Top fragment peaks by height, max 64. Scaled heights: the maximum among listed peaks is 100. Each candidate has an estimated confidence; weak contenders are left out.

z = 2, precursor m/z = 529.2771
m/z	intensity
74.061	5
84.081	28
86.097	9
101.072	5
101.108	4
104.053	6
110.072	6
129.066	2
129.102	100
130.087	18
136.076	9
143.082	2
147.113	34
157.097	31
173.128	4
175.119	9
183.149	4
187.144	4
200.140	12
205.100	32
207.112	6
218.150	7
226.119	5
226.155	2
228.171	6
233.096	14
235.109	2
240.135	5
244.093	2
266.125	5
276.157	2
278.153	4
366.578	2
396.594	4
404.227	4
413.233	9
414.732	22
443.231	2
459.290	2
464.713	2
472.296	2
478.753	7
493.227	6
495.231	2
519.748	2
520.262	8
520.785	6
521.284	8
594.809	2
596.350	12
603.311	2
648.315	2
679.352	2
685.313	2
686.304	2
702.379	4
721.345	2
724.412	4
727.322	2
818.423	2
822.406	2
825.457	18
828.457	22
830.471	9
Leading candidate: TMTQHQLAK 98%
Modifications: none
Elemental formula: C44H76N14O14S
Monoisotopic mass: 1056.5386 Da
Precursor error: +1.0 ppm
Observed mass: 1056.540 Da
Order not shown by the fragments: none
Assignments:
147.113 y1 +K
218.150 y2 +A
459.290 y4 +QL
596.350 y5 +H
724.412 y6 +Q
825.457 y7 +T
413.233 y7^2
478.753 y8^2 +M
233.096 b2 +TM
727.322 b6
129.102 y1-18
130.087 y1-17
200.140 y2-18
404.227 y7-18^2
74.061 a1
205.100 a2
495.231 internal-TQHQ
84.081 immonium K-17
86.097 immonium L/I
101.072 immonium Q
101.108 immonium K
104.053 immonium M
110.072 immonium H

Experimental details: Enzymatic digestion was performed using trypsin.